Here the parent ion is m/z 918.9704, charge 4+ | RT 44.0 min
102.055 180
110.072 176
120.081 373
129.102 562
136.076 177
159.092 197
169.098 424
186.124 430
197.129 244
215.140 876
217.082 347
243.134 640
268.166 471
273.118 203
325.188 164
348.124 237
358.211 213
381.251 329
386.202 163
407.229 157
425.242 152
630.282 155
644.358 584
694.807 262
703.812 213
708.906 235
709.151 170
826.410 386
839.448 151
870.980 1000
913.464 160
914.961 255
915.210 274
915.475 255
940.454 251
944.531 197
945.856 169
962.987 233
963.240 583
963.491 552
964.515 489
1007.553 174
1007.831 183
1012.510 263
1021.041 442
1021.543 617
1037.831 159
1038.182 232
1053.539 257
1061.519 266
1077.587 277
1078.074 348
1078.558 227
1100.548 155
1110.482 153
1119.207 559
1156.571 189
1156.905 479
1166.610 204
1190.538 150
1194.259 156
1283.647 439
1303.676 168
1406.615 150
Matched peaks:
E immonium: 102.055
H immonium: 110.072
F immonium: 120.081
y1-18: 129.102
Y immonium: 136.076
W immonium: 159.092
b2: 217.082
internal NAS: 273.118
internal PVQ: 325.188
b3: 348.124
b11-18^2+: 630.282
b12-18^2+: 694.807
b12^2+: 703.812
y7: 826.410
y15^2+: 870.980
y8: 940.454
y17^2+: 1021.041
y17^2+ isotope: 1021.543
y9: 1053.539
y18^2+: 1077.587
b10: 1190.538
y11: 1303.676
b12: 1406.615
Peptide candidates: {"SEMLQNKETESELLNWPVQLHLLNPNASYFK": "60%", "SEMLQNKETESELLNWPVQLHILNPNASYFK": "30%"}
The I/L forms fit the peaks equally well.

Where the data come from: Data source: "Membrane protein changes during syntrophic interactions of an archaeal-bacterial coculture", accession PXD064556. Organisms in this study: Nitratidesulfovibrio vulgaris str. Hildenborough and Methanococcus maripaludis S2. Recorded for this sample: treatment: monoculture; material: whole cells; medium: CCMA medium, anaerobic, 37 °C; time: stationary phase. Enzyme used for proteolysis: trypsin. The spectra come from Orbitrap Exploris 480, and fragmentation was by HCD.